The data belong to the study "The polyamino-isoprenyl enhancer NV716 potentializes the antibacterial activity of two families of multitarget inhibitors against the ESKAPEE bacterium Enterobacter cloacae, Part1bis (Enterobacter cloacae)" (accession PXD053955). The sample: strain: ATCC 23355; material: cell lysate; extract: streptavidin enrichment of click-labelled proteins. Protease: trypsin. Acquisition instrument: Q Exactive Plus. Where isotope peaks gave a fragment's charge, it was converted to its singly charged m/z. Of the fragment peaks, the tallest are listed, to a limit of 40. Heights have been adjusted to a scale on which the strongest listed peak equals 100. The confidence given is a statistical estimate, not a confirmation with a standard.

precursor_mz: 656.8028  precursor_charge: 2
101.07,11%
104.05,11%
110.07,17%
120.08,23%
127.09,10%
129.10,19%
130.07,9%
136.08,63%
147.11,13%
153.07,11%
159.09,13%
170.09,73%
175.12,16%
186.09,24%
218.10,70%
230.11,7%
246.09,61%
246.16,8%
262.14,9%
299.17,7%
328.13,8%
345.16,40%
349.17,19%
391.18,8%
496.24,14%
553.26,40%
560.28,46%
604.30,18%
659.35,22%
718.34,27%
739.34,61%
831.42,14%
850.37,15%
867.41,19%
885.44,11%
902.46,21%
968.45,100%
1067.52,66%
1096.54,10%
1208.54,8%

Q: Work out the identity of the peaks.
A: {"y1 +K": 147.11, "y2 +D": 262.14, "y3 +S": 349.17, "y4 +F": 496.24, "y5 +G": 553.26, "y6 +W": 739.34, "y7 +Q": 867.41, "y8 +T": 968.45, "y9 +V": 1067.52, "b2 +NM": 246.09, "b3 +V": 345.16, "y1-H2O": 129.10, "y7-NH3": 850.37, "b3-NH3": 328.13, "a2": 218.10, "internal TQ": 230.11, "Q immonium": 101.07, "M immonium": 104.05, "F immonium": 120.08, "W immonium": 159.09}

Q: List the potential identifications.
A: NMVTQWGFSDK
ID confidence: 99%

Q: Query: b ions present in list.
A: b2 and b3.

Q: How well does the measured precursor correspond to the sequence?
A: The error is -0.6 ppm, given a calculated m/z of 656.8032.

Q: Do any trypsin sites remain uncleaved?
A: Zero missed sites.

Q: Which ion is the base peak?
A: m/z 968.45 is due to y8, that is, the last 8 residues (TQWGFSDK), charge 1+.